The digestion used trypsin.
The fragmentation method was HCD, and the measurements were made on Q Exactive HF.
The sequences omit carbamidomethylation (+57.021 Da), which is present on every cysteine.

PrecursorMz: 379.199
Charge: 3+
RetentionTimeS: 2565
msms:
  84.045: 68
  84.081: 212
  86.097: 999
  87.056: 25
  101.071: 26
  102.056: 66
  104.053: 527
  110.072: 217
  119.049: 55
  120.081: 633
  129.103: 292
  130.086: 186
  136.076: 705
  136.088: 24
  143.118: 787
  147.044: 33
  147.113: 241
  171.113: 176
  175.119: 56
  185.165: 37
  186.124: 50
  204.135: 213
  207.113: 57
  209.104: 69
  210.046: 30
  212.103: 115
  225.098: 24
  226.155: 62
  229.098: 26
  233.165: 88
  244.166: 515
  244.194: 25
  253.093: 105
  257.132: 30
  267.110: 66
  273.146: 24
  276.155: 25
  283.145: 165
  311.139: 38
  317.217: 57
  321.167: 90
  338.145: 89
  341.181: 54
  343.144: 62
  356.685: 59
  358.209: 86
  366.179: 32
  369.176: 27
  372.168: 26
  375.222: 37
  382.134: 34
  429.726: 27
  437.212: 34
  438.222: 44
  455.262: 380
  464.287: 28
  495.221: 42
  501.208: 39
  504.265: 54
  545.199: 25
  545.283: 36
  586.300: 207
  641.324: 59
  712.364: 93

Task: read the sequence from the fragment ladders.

The precursor ion at m/z 379.199 carries charge 3+, so its neutral mass is 1134.575 Da.

Reading the y ions from the C-terminus, with water plus a proton (19.018) as the start:
y1 147.113: +128.095 = K
y2 276.155: +129.042 = E
y3 375.222: +99.067 = V
y4 504.265: +129.043 = E
y5 641.324: +137.059 = H
y6 712.364: +71.040 = A
MH+ minus the last y ion: 423.22 = a gap, left open

The steps fix (423.22 Da)AHEVEK, where a mass stands for residues that they leave open.

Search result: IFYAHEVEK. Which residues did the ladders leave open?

IFY weighs 423.216, for the gap of 423.22.
Peptide mass: 1134.571 Da (calculated).

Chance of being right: 99%
Identified fragments:
84.045 → imm(E-H2O)
84.081 → imm(K-NH3)
86.097 → imm(L/I)
102.056 → imm(E)
110.072 → imm(H)
120.081 → imm(F)
129.103 → y_1-H2O
130.086 → y_1-NH3
136.076 → imm(Y)
147.113 → y_1
209.104 → internal AH
233.165 → a_2
267.110 → internal HE
276.155 → y_2
283.145 → internal FY-CO
311.139 → internal FY
321.167 → y_5^2
338.145 → internal AHE
356.685 → y_6^2
366.179 → internal HEV
372.168 → internal YAH
375.222 → y_3
437.212 → internal AHEV
438.222 → y_7^2
495.221 → internal HEVE
501.208 → internal YAHE
504.265 → y_4
641.324 → y_5
712.364 → y_6